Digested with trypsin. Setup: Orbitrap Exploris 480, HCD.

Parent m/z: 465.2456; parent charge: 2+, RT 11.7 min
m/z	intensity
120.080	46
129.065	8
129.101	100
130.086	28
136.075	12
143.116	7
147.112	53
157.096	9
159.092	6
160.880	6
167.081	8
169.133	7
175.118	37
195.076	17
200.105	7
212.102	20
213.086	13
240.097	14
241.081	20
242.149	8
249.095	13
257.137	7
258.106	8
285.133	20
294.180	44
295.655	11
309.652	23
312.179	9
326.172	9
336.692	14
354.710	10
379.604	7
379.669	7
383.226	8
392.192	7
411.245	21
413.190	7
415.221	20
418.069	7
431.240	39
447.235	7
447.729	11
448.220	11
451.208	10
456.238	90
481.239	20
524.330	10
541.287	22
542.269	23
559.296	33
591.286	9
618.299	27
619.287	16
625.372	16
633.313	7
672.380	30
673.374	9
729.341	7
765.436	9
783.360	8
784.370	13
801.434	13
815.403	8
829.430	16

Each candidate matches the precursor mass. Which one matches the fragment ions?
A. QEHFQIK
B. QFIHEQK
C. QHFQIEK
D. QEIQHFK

Option D. Totals of matched b and y ions: 6 for A, 3 for B, 4 for C and 9 for D.

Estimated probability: 0.99
Explained peaks:
- 120.080: imm F
- 129.101: y1-H2O
- 130.086: y1-NH3
- 147.112: y1
- 240.097: b2-H2O
- 241.081: b2-NH3
- 242.149: int IQ
- 257.137: int HF-CO
- 258.106: b2
- 285.133: int HF
- 294.180: y2
- 309.652: b5-H2O 2+
- 336.692: y5 2+
- 392.192: b6 2+
- 413.190: int QHF
- 431.240: y3
- 456.238: precursor-H2O 2+
- 481.239: b4-H2O
- 541.287: y4-H2O
- 542.269: y4-NH3
- 559.296: y4
- 618.299: b5-H2O
- 619.287: b5-NH3
- 672.380: y5
- 801.434: y6